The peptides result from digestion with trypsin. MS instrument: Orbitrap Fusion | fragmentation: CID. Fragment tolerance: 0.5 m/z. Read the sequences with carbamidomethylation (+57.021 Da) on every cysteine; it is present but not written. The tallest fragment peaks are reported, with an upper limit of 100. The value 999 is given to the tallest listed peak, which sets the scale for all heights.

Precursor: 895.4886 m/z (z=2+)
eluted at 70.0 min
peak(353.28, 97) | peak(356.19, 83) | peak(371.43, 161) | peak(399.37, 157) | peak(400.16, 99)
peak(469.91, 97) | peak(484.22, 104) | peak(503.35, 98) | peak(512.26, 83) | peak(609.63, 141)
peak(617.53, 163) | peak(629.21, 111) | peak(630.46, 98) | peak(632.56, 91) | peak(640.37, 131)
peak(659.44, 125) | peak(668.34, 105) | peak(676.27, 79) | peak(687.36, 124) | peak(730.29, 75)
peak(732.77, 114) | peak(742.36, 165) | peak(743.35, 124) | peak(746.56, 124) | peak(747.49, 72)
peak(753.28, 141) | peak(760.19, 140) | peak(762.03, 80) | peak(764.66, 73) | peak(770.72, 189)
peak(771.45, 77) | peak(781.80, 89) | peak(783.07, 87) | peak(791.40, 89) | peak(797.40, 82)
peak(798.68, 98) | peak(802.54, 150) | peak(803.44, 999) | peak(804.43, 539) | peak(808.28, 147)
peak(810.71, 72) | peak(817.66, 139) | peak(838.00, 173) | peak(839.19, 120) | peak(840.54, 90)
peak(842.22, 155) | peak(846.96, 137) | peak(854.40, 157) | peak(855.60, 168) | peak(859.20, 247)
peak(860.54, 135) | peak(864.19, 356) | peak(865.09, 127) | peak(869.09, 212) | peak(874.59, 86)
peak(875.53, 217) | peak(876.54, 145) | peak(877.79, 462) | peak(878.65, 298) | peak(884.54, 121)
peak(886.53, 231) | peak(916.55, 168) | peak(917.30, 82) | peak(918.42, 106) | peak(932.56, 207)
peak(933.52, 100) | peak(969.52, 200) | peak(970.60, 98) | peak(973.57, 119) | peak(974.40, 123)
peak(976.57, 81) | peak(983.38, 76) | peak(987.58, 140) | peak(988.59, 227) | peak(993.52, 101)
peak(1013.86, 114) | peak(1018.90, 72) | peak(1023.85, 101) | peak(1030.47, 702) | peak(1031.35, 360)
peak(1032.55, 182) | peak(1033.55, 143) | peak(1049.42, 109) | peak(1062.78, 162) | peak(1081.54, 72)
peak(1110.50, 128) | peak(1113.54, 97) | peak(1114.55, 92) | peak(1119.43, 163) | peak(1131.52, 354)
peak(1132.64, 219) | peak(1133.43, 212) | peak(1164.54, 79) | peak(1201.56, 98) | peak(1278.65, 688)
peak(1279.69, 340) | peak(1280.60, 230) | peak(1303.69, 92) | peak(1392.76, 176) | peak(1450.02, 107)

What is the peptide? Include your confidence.
1. LDGLIFTGGIGENSAAVR	99%

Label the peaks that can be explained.
b4 or y4-17 (399.37), a5 (484.22), y5 (503.35), b5 (512.26), b6 (659.44), b7-18 (742.36), y7 (746.56), y7 13C (747.49), y8 (803.44), y8 13C (804.43), b9 (874.59), prec-18^2+ (886.53), y9 (916.55), b10-18 (969.52), b10-18 13C (970.60), y10 (973.57), b10 (987.58), y11 (1030.47), y11 13C (1031.35), y12 (1131.52), y12 13C (1132.64), y13 (1278.65), y13 13C (1279.69)